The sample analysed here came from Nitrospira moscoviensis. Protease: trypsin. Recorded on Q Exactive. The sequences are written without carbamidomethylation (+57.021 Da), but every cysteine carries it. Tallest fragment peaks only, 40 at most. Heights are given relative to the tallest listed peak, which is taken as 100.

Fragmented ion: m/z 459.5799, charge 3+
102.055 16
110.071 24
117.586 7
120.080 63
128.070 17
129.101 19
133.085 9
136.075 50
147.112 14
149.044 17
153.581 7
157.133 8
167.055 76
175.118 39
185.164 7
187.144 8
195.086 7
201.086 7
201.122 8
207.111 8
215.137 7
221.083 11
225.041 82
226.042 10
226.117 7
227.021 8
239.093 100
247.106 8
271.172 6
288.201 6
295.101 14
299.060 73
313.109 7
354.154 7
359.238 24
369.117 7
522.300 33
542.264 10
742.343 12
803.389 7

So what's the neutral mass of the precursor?
Result 1375.718 Da; calc: (m/z − 1.00728) × 3.

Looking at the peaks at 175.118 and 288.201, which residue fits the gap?
Gap 113.083: leucine or isoleucine (L/I), residue mass 113.084.

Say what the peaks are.
136.075 = immonium Y, 175.118 = y1, 522.300 = y4, 359.238 = y3, 110.071 = immonium H, 102.055 = immonium E, 742.343 = b7, 542.264 = b5, 207.111 = a2, 354.154 = b3-18, 271.172 = y2-17, 288.201 = y2

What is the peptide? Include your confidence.
AYHGIAELYAIR [99%]

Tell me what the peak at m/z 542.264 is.
The m/z 542.264 peak is b5, meaning the first 5 residues (AYHGI), charge 1+.